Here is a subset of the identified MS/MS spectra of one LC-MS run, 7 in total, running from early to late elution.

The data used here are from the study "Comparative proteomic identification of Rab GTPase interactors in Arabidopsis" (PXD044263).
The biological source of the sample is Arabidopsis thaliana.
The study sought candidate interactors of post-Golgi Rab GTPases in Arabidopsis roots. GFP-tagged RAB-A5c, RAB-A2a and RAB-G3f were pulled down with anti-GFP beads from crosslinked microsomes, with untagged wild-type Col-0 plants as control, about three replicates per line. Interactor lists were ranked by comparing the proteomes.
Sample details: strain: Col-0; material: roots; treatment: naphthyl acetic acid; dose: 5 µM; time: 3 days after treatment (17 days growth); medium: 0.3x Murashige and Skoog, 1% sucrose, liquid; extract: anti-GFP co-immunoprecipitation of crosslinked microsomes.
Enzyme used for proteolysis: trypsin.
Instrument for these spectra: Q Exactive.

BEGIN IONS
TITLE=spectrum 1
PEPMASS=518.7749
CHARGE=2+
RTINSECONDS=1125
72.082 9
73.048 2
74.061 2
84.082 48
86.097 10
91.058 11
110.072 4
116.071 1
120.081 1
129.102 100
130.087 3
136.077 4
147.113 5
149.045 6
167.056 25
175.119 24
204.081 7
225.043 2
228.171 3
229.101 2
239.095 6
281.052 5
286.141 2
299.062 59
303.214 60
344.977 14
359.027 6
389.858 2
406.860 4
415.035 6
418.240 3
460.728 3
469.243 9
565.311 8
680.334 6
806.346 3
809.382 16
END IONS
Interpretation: VKEDFN[+0.9840]KR
Conf.: 99%
Modified residues: deamidation on N6
Formula: C45H73N13O15
Calculated mass: 1035.5349 Da
Order not fixed by the main ion series: none
Matched peaks:
175.119,y1
303.214,y2
418.240,y3
565.311,y4
680.334,y5
809.382,y6
469.243,y7^2
228.171,b2
460.728,y7-NH3^2
72.082,imm(V)
84.082,imm(K-NH3)
120.081,imm(F)

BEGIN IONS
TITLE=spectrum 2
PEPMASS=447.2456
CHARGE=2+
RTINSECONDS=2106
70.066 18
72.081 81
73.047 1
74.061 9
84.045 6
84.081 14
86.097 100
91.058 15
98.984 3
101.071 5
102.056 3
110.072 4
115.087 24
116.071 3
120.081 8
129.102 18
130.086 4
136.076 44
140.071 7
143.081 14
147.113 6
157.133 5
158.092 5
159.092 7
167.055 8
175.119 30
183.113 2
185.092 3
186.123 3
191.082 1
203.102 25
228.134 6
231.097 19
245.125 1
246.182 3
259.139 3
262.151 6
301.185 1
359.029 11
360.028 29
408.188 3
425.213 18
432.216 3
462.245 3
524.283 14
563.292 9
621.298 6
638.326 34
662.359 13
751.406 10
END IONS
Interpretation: AALNVYSR
Conf.: 99%
Modified residues: none
Formula: C39H64N12O12
Calculated mass: 892.4767 Da
Order not fixed by the main ion series: none
Matched peaks:
175.119,y1
262.151,y2
425.213,y3
524.283,y4
638.326,y5
751.406,y6
143.081,b2
158.092,y1-NH3
245.125,y2-NH3
408.188,y3-NH3
621.298,y5-NH3
115.087,a2
228.134,internal-LN
72.081,imm(V)
86.097,imm(L/I)
136.076,imm(Y)

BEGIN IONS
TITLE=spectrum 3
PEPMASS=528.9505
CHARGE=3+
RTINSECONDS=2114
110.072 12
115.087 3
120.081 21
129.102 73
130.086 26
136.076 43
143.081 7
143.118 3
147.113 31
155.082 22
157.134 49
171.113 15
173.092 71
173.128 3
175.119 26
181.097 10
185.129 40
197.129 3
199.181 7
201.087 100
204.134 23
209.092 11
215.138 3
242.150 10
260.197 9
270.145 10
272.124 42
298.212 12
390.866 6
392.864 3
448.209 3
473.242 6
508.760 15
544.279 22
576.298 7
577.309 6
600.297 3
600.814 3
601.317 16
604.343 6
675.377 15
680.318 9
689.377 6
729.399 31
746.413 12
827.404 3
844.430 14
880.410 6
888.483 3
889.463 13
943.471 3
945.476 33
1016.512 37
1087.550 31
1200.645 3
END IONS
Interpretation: AEAILAATN[+0.9840]NRPTNK
Conf.: 85%
Other contenders: AEAILAATNNRPTN[+0.9840]K - 10%
Modified residues: deamidation on N9
Formula: C66H113N21O24
Calculated mass: 1583.8267 Da
Order not fixed by the main ion series: A1-E2, N10-N14
Matched peaks (best match):
147.113,y1
729.399,y6
844.430,y7
945.476,y8
473.242,y8^2
1016.512,y9
508.760,y9^2
1087.550,y10
544.279,y10^2
201.087,b2
272.124,b3
129.102,y1-H2O
130.086,y1-NH3
827.404,y7-NH3
173.092,a2
115.087,internal-AA-CO
143.081,internal-AA
157.134,internal-AI-CO
185.129,internal-AI
298.212,internal-AIL

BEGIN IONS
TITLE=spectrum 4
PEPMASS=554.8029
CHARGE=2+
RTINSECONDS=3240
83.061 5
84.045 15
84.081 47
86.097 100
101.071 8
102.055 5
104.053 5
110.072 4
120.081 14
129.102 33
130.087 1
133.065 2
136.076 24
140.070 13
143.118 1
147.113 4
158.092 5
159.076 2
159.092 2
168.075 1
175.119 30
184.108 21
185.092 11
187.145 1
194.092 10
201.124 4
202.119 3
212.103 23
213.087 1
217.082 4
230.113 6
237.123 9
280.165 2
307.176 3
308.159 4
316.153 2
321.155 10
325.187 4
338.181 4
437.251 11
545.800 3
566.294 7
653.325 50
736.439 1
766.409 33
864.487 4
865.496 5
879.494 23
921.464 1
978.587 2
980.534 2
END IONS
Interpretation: QTILSEVYR
Conf.: 99%
Modified residues: none
Formula: C49H81N13O16
Calculated mass: 1107.5924 Da
Order not fixed by the main ion series: none
Matched peaks:
175.119,y1
338.181,y2
437.251,y3
566.294,y4
653.325,y5
766.409,y6
879.494,y7
980.534,y8
230.113,b2
158.092,y1-NH3
321.155,y2-NH3
212.103,b2-H2O
213.087,b2-NH3
325.187,b3-H2O
101.071,a1
202.119,a2
545.800,precursor-H2O^2
201.124,internal-LS
217.082,internal-SE
84.045,imm(E-H2O)
86.097,imm(L/I)
102.055,imm(E)
136.076,imm(Y)

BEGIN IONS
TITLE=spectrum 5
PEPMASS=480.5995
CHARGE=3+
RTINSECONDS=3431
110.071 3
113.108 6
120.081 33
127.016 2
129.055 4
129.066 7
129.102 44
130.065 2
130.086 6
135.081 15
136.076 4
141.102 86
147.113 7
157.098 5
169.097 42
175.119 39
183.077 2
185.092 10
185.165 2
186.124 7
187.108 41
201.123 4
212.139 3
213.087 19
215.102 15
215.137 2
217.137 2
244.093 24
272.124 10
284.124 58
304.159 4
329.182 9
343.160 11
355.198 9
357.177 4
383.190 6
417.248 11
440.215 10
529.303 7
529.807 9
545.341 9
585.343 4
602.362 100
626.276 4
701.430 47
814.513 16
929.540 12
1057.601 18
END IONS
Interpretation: [+26.0157]-AADVGADLVGKIER
Conf.: 85%
Modified residues: an acetaldehyde adduct on the N-terminus
Calculated mass: 1438.7780 Da
Species: Arabidopsis thaliana
Order not fixed by the main ion series: A1-A2
Matched peaks:
175.119,y1
304.159,y2
417.248,y3
545.341,y4
602.362,y5
701.430,y6
814.513,y7
929.540,y8
1057.601,y10
529.303,y10^2
169.097,b2
284.124,b3
383.190,b4
440.215,b5
626.276,b7
141.102,a2
355.198,a4
129.066,internal-GA
129.102,internal-VG-CO
157.098,internal-VG
186.124,internal-GK
187.108,internal-DV-CO
215.102,internal-DV
244.093,internal-GAD
272.124,internal-DVG
343.160,internal-ADVG
357.177,internal-GADL
529.807,y10^2 isotope

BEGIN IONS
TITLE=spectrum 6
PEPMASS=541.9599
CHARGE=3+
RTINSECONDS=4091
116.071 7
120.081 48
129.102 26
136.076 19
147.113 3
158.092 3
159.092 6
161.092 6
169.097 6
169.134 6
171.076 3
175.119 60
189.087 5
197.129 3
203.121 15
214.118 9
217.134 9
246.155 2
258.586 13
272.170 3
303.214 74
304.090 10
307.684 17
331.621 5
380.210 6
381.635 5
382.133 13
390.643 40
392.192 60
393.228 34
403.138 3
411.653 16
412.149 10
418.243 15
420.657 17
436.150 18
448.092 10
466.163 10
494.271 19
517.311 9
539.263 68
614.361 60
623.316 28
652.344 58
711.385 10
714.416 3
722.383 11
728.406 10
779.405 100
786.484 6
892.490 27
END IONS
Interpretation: [+26.0157]-EVHFLPFNPVDKR
Conf.: 85%
Modified residues: an acetaldehyde adduct on the N-terminus
Calculated mass: 1622.8569 Da
Order not fixed by the main ion series: E1-H3, P6-F7
Matched peaks:
175.119,y1
303.214,y2
418.243,y3
517.311,y4
614.361,y5
307.684,y5^2
728.406,y6
392.192,b3
539.263,b4
652.344,b5
158.092,y1-NH3
711.385,y6-NH3
169.134,internal-PV-CO
197.129,internal-PV
120.081,imm(F)

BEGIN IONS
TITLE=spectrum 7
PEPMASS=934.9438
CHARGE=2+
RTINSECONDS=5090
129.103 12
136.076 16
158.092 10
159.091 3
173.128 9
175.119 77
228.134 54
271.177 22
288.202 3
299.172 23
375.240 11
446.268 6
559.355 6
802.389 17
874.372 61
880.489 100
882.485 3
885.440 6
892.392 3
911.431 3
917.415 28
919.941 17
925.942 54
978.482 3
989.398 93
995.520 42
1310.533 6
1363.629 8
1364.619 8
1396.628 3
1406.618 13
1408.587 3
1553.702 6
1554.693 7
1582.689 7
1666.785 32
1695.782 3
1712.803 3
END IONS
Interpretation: AGVAFGSFDDSFSLASLR with a sodium ion in place of a proton (+21.982 Da); the site is not settled
Conf.: 90%
Matched peaks:
175.119,y1
288.202,y2
375.240,y3
446.268,y4
559.355,y5
880.489,y8
995.520,y9
228.134,b3
299.172,b4
874.372,b9
989.398,b10
1310.533,b13
158.092,y1-NH3
271.177,y2-NH3
978.482,y9-NH3
1406.618,y13-NH3
1553.702,y14-NH3
925.942,precursor-H2O^2
1554.693,y14-NH3 isotope